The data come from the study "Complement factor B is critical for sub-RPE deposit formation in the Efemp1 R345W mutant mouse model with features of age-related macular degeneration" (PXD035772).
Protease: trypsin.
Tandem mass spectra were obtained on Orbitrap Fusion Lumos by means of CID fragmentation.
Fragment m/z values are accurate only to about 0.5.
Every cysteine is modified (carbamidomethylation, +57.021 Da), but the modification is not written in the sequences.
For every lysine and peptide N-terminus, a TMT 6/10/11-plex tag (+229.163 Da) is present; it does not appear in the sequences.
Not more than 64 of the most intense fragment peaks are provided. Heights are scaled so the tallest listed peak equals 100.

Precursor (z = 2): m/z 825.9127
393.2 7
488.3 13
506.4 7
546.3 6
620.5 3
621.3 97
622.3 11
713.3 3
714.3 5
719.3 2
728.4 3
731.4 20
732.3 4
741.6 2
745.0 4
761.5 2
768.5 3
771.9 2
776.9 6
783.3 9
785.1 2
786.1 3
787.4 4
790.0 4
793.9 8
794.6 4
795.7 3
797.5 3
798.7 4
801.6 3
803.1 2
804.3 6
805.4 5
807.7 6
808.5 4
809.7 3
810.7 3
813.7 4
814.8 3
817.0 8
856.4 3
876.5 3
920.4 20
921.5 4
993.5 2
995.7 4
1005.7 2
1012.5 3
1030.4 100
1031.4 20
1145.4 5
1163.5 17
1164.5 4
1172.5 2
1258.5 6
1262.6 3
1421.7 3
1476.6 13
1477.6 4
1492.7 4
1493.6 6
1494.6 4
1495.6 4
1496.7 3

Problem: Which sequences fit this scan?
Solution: YLDPSDQDVVDR
Certainty: almost certain, 99%

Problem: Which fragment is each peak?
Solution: b1 at 393.2 | b2-H2O or y4 at 488.3 | b2 at 506.4 | b3 at 621.3 | b3 isotope at 622.3 | y6-H2O at 713.3 | y6-NH3 at 714.3 | y6 at 731.4 | y6 isotope at 732.3 | b5-H2O at 787.4 | b5 at 805.4 | prec-H2O^2 at 817.0 | b6 at 920.4 | b6 isotope at 921.5 | y9-H2O at 1012.5 | y9 at 1030.4 | y9 isotope at 1031.4 | b8 at 1163.5 | b8 isotope at 1164.5 | y11 at 1258.5 | b9 at 1262.6 | b11 at 1476.6 | b11 isotope at 1477.6

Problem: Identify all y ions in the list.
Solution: y6, y9 and y11.